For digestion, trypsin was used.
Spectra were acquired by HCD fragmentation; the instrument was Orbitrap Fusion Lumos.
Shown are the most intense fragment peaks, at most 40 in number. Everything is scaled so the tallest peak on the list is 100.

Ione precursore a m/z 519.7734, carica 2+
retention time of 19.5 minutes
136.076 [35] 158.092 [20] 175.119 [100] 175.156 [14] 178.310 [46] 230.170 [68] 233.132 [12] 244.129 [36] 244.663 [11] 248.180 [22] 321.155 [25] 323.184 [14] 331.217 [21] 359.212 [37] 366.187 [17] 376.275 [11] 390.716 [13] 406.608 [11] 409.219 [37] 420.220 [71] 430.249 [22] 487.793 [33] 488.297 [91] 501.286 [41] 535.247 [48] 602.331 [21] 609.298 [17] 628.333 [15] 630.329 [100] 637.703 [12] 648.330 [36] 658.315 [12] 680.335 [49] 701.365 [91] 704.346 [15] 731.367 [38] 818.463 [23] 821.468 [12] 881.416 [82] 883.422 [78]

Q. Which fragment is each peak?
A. {"136.076": "imm. Y", "158.092": "y1-NH3", "175.119": "y1", "230.170": "intact tag", "321.155": "y2-NH3", "331.217": "a1", "359.212": "b1", "409.219": "y3", "430.249": "b2", "501.286": "b3", "602.331": "a4", "609.298": "y5", "630.329": "b4", "680.335": "y6", "701.365": "b5"}

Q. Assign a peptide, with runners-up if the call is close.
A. (+229.16)-EAAEAYR
Est. probability: 0.99